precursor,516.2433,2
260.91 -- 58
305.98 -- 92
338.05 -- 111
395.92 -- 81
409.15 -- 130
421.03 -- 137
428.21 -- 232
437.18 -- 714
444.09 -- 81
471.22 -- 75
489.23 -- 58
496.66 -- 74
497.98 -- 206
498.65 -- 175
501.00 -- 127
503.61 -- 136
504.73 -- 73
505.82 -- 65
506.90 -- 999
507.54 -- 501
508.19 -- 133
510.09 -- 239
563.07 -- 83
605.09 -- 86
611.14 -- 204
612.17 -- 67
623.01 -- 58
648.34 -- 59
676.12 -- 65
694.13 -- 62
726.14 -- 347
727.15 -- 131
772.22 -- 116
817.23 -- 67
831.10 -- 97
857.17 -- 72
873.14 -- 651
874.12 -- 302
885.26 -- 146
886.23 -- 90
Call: SAFDTTAYR (99%)
Modified residues: none
Chemical formula: C45H66N12O16
Explained intensity: 65%
Bonds covered: 7 of 8
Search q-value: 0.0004
Observed mass: 1030.472 Da
Residues whose order the peaks leave open: S1-A2
Matched peaks: 305.98 b3 | 338.05 y2 | 409.15 y3 | 421.03 b4 | 428.21 y7-H2O++ | 437.18 y7++ | 506.90 prec-H2O++ | 510.09 y4 | 605.09 b6-H2O | 611.14 y5 | 612.17 y5 iso1 | 623.01 b6 | 676.12 b7-H2O | 694.13 b7 | 726.14 y6 | 727.15 y6 iso1 | 857.17 b8 | 873.14 y7 | 874.12 y7 iso1

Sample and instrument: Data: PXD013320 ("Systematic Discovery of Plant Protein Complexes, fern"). Organism(s): Ceratopteris richardii. Sample details: run type: fraction series; material: frond extract; extract: native extract, size exclusion chromatography. Digestion enzyme: trypsin. Instrument = Orbitrap Fusion. Fragment m/z values are accurate only to about 0.5.